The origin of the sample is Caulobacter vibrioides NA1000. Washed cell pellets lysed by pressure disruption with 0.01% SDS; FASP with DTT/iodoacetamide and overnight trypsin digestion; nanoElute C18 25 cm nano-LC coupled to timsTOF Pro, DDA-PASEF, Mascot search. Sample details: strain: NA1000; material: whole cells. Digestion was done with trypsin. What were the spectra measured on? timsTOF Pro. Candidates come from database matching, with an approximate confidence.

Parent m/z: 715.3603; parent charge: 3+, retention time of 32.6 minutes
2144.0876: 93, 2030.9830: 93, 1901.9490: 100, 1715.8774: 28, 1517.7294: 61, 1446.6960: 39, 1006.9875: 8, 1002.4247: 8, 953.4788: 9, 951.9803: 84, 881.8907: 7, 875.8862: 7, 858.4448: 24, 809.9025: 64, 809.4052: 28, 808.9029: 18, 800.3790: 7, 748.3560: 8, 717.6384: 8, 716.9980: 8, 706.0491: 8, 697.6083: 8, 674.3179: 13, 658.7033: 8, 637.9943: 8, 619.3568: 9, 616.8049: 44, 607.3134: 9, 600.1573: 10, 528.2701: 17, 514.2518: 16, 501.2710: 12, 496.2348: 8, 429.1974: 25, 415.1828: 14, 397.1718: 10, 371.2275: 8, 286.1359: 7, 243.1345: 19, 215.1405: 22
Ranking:
- IEGEVVAVDQRPEDGFVER (99%)
Elemental formula: C92H146N26O33; Calculated monoisotopic mass: 2143.0546 Da; Error: +2.1 ppm; Bond coverage: 9 of 18; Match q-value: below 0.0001; Taxon: Caulobacter vibrioides; Residues the ladder does not order: G3-E4, Q10-D14, G15-R19
Peak assignments: 215.1405: a2 | 243.1345: b2 | 415.1828: internal-EGEV | 429.1974: b4 | 528.2701: b5 | 607.3134: y5 | 616.8049: y10^2 | 674.3179: y11^2 | 800.3790: y14-NH3^2 | 808.9029: y14^2 | 809.4052: y14^2 isotope | 858.4448: y15^2 | 1006.9875: y18-H2O^2 | 1446.6960: y12 | 1517.7294: y13 | 1715.8774: y15 | 1901.9490: y17 | 2030.9830: y18